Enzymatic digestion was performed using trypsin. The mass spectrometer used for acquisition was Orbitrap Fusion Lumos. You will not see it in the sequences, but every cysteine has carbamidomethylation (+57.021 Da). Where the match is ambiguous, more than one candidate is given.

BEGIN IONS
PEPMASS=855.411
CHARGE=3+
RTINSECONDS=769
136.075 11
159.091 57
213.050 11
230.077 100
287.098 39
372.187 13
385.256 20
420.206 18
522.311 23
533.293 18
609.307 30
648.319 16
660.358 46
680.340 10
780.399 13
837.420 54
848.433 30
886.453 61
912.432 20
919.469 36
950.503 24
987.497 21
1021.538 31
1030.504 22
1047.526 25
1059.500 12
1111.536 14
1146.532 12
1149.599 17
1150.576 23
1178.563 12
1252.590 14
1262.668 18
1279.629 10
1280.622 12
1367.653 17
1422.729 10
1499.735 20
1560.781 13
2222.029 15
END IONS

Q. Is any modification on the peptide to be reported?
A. No, nothing to report.

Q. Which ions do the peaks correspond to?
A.
230.077	b2
837.420	y7
1021.538	y9
950.503	y8
522.311	y4
385.256	y3
1262.668	y11
1149.599	y10
2222.029	y18
1111.536	y18 2+
780.399	y6
213.050	b2-NH3
1422.729	y12

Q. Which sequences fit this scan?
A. DNINCLFQHCIQALGEEHPIR (prob. 99%)

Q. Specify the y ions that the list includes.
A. y3, y4, y6, y7, y8, y9, y10, y11, y12 and y18.